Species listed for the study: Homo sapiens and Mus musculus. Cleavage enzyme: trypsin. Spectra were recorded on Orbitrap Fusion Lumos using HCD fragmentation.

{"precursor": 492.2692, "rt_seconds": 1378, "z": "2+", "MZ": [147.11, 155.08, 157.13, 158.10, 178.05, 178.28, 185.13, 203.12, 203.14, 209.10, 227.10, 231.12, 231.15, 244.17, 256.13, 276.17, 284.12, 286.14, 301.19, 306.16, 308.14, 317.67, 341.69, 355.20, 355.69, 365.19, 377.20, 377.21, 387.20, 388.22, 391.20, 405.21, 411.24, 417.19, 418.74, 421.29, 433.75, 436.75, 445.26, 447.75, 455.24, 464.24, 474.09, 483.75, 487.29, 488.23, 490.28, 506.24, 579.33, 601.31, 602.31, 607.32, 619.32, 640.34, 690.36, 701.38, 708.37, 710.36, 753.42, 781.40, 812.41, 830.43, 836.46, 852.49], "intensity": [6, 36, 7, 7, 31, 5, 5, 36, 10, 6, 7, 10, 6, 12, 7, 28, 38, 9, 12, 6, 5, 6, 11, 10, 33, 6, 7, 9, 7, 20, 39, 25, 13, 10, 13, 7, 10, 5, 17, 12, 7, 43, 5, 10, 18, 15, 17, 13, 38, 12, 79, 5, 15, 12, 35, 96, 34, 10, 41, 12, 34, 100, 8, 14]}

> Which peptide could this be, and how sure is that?
FKEPAHALA (99%)

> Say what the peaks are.
y2-H2O: 185.13
y2: 203.14
b2: 276.17
internal PAH: 306.16
internal KEP: 355.20
b6 2+: 355.69
b3-H2O: 387.20
b7 2+: 391.20
b3: 405.21
y4: 411.24
y8 2+: 418.74
b8 2+: 447.75
internal PAHAL: 490.28
y6: 579.33
y7-H2O: 690.36
y7: 708.37
b6: 710.36
b7: 781.40
y8: 836.46